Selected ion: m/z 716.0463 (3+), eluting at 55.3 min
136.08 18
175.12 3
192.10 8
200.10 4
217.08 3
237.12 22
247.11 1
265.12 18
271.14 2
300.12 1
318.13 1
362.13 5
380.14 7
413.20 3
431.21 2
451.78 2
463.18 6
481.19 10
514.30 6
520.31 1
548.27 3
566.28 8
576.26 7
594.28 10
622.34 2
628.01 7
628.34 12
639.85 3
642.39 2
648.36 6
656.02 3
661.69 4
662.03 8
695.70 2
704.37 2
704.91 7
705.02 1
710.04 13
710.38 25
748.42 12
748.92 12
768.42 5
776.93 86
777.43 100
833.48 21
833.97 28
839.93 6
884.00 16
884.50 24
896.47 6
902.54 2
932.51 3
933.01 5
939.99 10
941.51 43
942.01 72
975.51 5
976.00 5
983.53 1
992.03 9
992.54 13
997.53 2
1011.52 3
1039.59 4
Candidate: YTDTLGSIQQHFLKPLQ[Deamidated]R
Posterior probability: 0.99
Chemical formula: C97H152N26O29 | Intensity explained: 90% | Taxon: Homo sapiens | Order not fixed by the main ion series: F12-L13, P15-Q17
Fragment assignments: 136.08 = Imm-Y; 175.12 = y1; 217.08 = internal-TD; 237.12 = a2; 247.11 = b2-18; 265.12 = b2; 300.12 = internal-TDT-18; 318.13 = internal-TDT; 362.13 = b3-18; 380.14 = b3; 431.21 = internal-TDTL; 451.78 = y7^2+; 463.18 = b4-18; 481.19 = b4; 514.30 = y4; 520.31 = y8^2+; 566.28 = a5; 576.26 = b5-18; 594.28 = b5; 628.01 = y16^3+; 628.34 = y16^3+ isotope; 639.85 = y10-17^2+; 642.39 = y5; 648.36 = y10^2+; 661.69 = y17^3+; 662.03 = y17^3+ isotope; 704.91 = y11^2+; 710.04 = p-18^3+; 710.38 = p-17^3+; 748.42 = y12^2+; 748.92 = y12^2+ isotope; 768.42 = y13-17^2+; 776.93 = y13^2+; 777.43 = y13^2+ isotope; 833.48 = y14^2+; 833.97 = y14^2+ isotope; 884.00 = y15^2+; 884.50 = y15^2+ isotope; 902.54 = y7; 932.51 = y16-18^2+; 933.01 = y16-17^2+; 941.51 = y16^2+; 942.01 = y16^2+ isotope; 983.53 = y17-17^2+; 992.03 = y17^2+; 992.54 = y17^2+ isotope

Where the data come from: The biological material was derived from Homo sapiens. Digestion was done with trypsin. Fragmentation by HCD.